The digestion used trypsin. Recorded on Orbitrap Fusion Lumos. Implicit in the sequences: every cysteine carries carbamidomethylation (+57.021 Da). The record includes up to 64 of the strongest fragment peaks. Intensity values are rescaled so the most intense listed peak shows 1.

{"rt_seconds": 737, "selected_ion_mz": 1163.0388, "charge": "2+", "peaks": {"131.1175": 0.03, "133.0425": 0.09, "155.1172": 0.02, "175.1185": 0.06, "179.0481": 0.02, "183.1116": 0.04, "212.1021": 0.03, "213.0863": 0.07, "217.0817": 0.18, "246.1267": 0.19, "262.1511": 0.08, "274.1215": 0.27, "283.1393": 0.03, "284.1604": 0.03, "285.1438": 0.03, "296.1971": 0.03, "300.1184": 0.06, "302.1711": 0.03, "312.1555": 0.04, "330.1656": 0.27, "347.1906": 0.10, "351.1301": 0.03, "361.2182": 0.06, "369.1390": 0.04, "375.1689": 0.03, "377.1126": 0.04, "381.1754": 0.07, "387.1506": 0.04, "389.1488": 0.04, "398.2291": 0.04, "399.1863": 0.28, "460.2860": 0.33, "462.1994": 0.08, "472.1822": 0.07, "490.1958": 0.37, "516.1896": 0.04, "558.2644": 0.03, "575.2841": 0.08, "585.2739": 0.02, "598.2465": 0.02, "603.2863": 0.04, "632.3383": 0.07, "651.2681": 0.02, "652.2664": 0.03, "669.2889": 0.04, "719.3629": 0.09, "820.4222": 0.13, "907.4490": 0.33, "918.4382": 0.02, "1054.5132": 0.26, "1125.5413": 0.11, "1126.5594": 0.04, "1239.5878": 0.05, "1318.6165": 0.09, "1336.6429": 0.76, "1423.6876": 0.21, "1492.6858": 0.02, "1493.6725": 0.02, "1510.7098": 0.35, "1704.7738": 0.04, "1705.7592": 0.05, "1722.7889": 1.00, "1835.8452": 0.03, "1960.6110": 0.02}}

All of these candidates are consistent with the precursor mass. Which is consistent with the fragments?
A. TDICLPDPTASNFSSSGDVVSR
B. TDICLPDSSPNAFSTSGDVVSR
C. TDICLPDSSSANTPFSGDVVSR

(B)
Counting the matched b and y ions gives 14 for A, 20 for B and 16 for C.

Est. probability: 0.99
Annotated peaks: {"y17": 1722.7889, "y13": 1336.6429, "b4": 490.1958, "y15": 1510.7098, "y4": 460.2860, "y9": 907.4490, "int. IC": 274.1215, "b3": 330.1656, "y10": 1054.5132, "y14": 1423.6876, "int. IC-CO": 246.1267, "b2": 217.0817, "y8": 820.4222, "y11": 1125.5413, "y7": 719.3629, "y13-H2O": 1318.6165, "immonium C(cam)": 133.0425, "a4": 462.1994, "y2": 262.1511, "a5": 575.2841, "y6": 632.3383, "b4-H2O": 472.1822, "int. PD": 213.0863, "int. PDS": 300.1184, "y3": 361.2182, "y1": 175.1185, "y12": 1239.5878, "y17-NH3": 1705.7592, "b3-H2O": 312.1555, "b5": 603.2863, "int. PDSS": 387.1506, "int. DIC": 389.1488, "y17-H2O": 1704.7738, "int. PNA": 283.1393, "int. PN": 212.1021, "a3": 302.1711, "int. PDSSPN": 598.2465, "b5-H2O": 585.2739, "y15-NH3": 1493.6725, "y18 2+": 918.4382, "y15-H2O": 1492.6858}